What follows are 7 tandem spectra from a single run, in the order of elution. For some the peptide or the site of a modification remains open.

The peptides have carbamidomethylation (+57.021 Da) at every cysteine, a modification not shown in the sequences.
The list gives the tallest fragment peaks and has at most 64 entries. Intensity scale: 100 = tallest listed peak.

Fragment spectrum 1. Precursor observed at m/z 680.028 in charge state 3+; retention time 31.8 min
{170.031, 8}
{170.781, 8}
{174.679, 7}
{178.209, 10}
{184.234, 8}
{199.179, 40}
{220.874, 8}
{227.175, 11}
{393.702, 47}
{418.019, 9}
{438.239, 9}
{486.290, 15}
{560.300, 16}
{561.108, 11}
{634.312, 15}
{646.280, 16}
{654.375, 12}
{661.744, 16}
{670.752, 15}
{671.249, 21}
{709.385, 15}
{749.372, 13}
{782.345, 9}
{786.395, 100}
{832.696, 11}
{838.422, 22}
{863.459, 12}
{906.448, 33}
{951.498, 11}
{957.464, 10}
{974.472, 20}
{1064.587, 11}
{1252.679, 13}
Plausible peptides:
1. ILGEKPSPLESTPEGGLGEK (90%)
Share of listed intensity explained: 52% | Cleavages seen: 5 of 19
Fragment assignments:
{170.031, 8} = none
{170.781, 8} = none
{174.679, 7} = none
{178.209, 10} = none
{184.234, 8} = none
{199.179, 40} = a2+
{220.874, 8} = none
{227.175, 11} = b2+
{393.702, 47} = y8++
{418.019, 9} = none
{438.239, 9} = none
{486.290, 15} = none
{560.300, 16} = y6+
{561.108, 11} = none
{634.312, 15} = none
{646.280, 16} = none
{654.375, 12} = none
{661.744, 16} = none
{670.752, 15} = none
{671.249, 21} = none
{709.385, 15} = none
{749.372, 13} = y15++
{782.345, 9} = none
{786.395, 100} = y8+
{832.696, 11} = none
{838.422, 22} = none
{863.459, 12} = none
{906.448, 33} = y18++
{951.498, 11} = none
{957.464, 10} = none
{974.472, 20} = y10+
{1064.587, 11} = b10+
{1252.679, 13} = b12+

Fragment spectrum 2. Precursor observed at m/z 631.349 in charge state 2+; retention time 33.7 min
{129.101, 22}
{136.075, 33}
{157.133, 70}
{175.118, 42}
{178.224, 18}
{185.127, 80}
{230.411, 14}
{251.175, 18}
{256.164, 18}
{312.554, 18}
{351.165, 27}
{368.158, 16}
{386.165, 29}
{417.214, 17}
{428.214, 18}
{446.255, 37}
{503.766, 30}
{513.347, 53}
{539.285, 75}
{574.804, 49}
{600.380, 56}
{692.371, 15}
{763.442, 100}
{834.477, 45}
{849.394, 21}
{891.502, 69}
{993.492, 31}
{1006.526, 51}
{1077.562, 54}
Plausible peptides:
1. IAADGAYSPIKR (99%)
Share of listed intensity explained: 78% | Cleavages seen: 9 of 11
Fragment assignments:
{129.101, 22} = none
{136.075, 33} = Y immonium
{157.133, 70} = a2+
{175.118, 42} = y1+
{178.224, 18} = none
{185.127, 80} = b2+
{230.411, 14} = none
{251.175, 18} = none
{256.164, 18} = b3+
{312.554, 18} = none
{351.165, 27} = none
{368.158, 16} = none
{386.165, 29} = none
{417.214, 17} = none
{428.214, 18} = b5+
{446.255, 37} = y8++
{503.766, 30} = y9++
{513.347, 53} = y4+
{539.285, 75} = y10++
{574.804, 49} = y11++
{600.380, 56} = y5+
{692.371, 15} = none
{763.442, 100} = y6+
{834.477, 45} = y7+
{849.394, 21} = none
{891.502, 69} = y8+
{993.492, 31} = none
{1006.526, 51} = y9+
{1077.562, 54} = y10+

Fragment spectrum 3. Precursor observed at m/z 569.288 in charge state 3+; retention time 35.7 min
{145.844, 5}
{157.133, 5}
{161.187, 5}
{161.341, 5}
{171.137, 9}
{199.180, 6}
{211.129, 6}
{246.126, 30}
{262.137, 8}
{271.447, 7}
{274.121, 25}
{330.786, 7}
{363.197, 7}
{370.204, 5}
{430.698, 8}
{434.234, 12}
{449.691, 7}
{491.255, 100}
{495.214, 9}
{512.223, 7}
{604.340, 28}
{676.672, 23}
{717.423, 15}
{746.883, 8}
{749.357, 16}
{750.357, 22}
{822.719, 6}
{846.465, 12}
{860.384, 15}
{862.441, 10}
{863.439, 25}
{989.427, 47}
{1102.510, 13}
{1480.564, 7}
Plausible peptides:
1. RSPEW(+31.99)TAELLGATSR (35%)
Fragment assignments:
{145.844, 5} = none
{157.133, 5} = none
{161.187, 5} = none
{161.341, 5} = none
{171.137, 9} = none
{199.180, 6} = none
{211.129, 6} = none
{246.126, 30} = none
{262.137, 8} = none
{271.447, 7} = none
{274.121, 25} = none
{330.786, 7} = none
{363.197, 7} = y3+
{370.204, 5} = none
{430.698, 8} = b7++
{434.234, 12} = y4+
{449.691, 7} = none
{491.255, 100} = y5+
{495.214, 9} = b8++
{512.223, 7} = none
{604.340, 28} = y6+
{676.672, 23} = none
{717.423, 15} = y7+
{746.883, 8} = none
{749.357, 16} = none
{750.357, 22} = none
{822.719, 6} = none
{846.465, 12} = y8+
{860.384, 15} = b7+
{862.441, 10} = none
{863.439, 25} = none
{989.427, 47} = b8+
{1102.510, 13} = b9+
{1480.564, 7} = none

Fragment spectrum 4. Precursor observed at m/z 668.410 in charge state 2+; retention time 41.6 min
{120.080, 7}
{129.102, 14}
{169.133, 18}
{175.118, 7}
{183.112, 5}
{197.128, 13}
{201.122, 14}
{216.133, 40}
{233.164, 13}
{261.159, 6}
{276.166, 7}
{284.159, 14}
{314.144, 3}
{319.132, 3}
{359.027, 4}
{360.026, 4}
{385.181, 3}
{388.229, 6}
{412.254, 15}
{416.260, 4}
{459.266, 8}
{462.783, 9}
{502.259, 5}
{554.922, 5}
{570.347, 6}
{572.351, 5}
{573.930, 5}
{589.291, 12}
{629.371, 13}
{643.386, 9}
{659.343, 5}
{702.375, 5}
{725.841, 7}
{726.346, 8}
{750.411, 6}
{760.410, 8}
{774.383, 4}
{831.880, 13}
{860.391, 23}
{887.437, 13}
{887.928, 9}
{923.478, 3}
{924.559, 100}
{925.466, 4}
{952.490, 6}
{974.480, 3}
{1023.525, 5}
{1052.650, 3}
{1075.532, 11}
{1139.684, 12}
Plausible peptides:
1. PVSKPAIAVNLAR (99%)
Share of listed intensity explained: 48% | Cleavages seen: 6 of 12
Fragment assignments:
{120.080, 7} = none
{129.102, 14} = none
{169.133, 18} = a2+
{175.118, 7} = y1+
{183.112, 5} = none
{197.128, 13} = b2+
{201.122, 14} = none
{216.133, 40} = int. SK
{233.164, 13} = none
{261.159, 6} = none
{276.166, 7} = none
{284.159, 14} = b3+
{314.144, 3} = none
{319.132, 3} = none
{359.027, 4} = none
{360.026, 4} = none
{385.181, 3} = none
{388.229, 6} = none
{412.254, 15} = b4+
{416.260, 4} = none
{459.266, 8} = none
{462.783, 9} = y9++
{502.259, 5} = none
{554.922, 5} = none
{570.347, 6} = y11++
{572.351, 5} = y5+
{573.930, 5} = none
{589.291, 12} = none
{629.371, 13} = none
{643.386, 9} = y6+
{659.343, 5} = none
{702.375, 5} = none
{725.841, 7} = none
{726.346, 8} = none
{750.411, 6} = none
{760.410, 8} = none
{774.383, 4} = none
{831.880, 13} = none
{860.391, 23} = none
{887.437, 13} = none
{887.928, 9} = none
{923.478, 3} = none
{924.559, 100} = y9+
{925.466, 4} = none
{952.490, 6} = none
{974.480, 3} = none
{1023.525, 5} = none
{1052.650, 3} = y10+
{1075.532, 11} = none
{1139.684, 12} = y11+

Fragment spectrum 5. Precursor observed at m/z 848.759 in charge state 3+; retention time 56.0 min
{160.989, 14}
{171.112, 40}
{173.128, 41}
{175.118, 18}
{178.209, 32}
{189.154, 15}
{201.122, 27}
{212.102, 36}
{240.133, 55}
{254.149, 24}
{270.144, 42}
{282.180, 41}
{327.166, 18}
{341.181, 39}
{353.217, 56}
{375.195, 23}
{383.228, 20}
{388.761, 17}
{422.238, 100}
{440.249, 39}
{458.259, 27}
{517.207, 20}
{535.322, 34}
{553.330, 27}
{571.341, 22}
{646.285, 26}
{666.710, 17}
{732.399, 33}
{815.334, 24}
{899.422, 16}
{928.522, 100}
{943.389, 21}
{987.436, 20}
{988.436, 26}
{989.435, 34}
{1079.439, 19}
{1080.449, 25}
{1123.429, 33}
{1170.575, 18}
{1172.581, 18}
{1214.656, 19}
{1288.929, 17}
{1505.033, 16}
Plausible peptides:
1. VADASAMPNITSGNTNAPVMLIAER with an M+1 precursor (90%)
Share of listed intensity explained: 20% | Cleavages seen: 7 of 24
Fragment assignments:
{160.989, 14} = none
{171.112, 40} = b2+
{173.128, 41} = none
{175.118, 18} = y1+
{178.209, 32} = none
{189.154, 15} = none
{201.122, 27} = none
{212.102, 36} = none
{240.133, 55} = none
{254.149, 24} = none
{270.144, 42} = none
{282.180, 41} = none
{327.166, 18} = none
{341.181, 39} = none
{353.217, 56} = none
{375.195, 23} = y3+
{383.228, 20} = none
{388.761, 17} = none
{422.238, 100} = none
{440.249, 39} = none
{458.259, 27} = none
{517.207, 20} = none
{535.322, 34} = none
{553.330, 27} = none
{571.341, 22} = none
{646.285, 26} = b7+
{666.710, 17} = none
{732.399, 33} = y6+
{815.334, 24} = none
{899.422, 16} = none
{928.522, 100} = y8+
{943.389, 21} = none
{987.436, 20} = none
{988.436, 26} = none
{989.435, 34} = none
{1079.439, 19} = none
{1080.449, 25} = none
{1123.429, 33} = none
{1170.575, 18} = none
{1172.581, 18} = none
{1214.656, 19} = y11+
{1288.929, 17} = none
{1505.033, 16} = none

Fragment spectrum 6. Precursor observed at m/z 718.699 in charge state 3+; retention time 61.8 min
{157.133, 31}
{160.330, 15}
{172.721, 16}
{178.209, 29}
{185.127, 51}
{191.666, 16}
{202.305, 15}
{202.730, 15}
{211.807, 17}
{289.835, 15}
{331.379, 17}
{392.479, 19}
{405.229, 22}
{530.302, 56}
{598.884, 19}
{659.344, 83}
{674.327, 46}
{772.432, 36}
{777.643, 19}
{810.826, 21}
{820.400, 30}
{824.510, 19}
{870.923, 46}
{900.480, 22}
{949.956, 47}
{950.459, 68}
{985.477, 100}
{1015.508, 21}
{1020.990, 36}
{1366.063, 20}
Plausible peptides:
1. IAAGTTGLGEFVDQIEAGQVR with a sodium ion in place of a proton (+21.982 Da) (unlocalised) (90%)
Fragment assignments:
{157.133, 31} = a2+
{160.330, 15} = none
{172.721, 16} = none
{178.209, 29} = none
{185.127, 51} = b2+
{191.666, 16} = none
{202.305, 15} = none
{202.730, 15} = none
{211.807, 17} = none
{289.835, 15} = none
{331.379, 17} = none
{392.479, 19} = none
{405.229, 22} = none
{530.302, 56} = y5+
{598.884, 19} = none
{659.344, 83} = y6+
{674.327, 46} = none
{772.432, 36} = y7+
{777.643, 19} = none
{810.826, 21} = none
{820.400, 30} = y15++
{824.510, 19} = none
{870.923, 46} = y16++
{900.480, 22} = y8+
{949.956, 47} = y18++
{950.459, 68} = y18++ isotope
{985.477, 100} = y19++
{1015.508, 21} = y9+
{1020.990, 36} = y20++
{1366.063, 20} = none

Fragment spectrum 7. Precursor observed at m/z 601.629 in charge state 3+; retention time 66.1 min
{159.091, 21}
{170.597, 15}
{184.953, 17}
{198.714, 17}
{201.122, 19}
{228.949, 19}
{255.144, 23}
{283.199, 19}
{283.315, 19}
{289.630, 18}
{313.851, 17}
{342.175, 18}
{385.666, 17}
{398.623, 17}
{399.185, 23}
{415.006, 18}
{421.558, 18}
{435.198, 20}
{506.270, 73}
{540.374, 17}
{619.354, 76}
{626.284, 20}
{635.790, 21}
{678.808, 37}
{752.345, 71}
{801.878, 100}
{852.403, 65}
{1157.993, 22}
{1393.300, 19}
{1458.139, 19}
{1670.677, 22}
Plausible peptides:
1. VTVFSPSEWELSFPR + a sodium ion in place of a proton (+21.982 Da) (site open) (40%)
Fragment assignments:
{159.091, 21} = W immonium
{170.597, 15} = none
{184.953, 17} = none
{198.714, 17} = none
{201.122, 19} = b2+
{228.949, 19} = none
{255.144, 23} = y2-NH3+
{283.199, 19} = none
{283.315, 19} = none
{289.630, 18} = none
{313.851, 17} = none
{342.175, 18} = none
{385.666, 17} = none
{398.623, 17} = none
{399.185, 23} = none
{415.006, 18} = none
{421.558, 18} = none
{435.198, 20} = none
{506.270, 73} = y4+
{540.374, 17} = none
{619.354, 76} = y5+
{626.284, 20} = y10-H2O++
{635.790, 21} = none
{678.808, 37} = y11++
{752.345, 71} = y12++
{801.878, 100} = y13++
{852.403, 65} = y14++
{1157.993, 22} = none
{1393.300, 19} = none
{1458.139, 19} = none
{1670.677, 22} = none

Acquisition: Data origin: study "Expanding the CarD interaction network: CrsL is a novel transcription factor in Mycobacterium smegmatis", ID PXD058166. Organism: Mycolicibacterium smegmatis. Proteins were proteolysed with trypsin. Data were collected with HCD fragmentation on Orbitrap Fusion Lumos.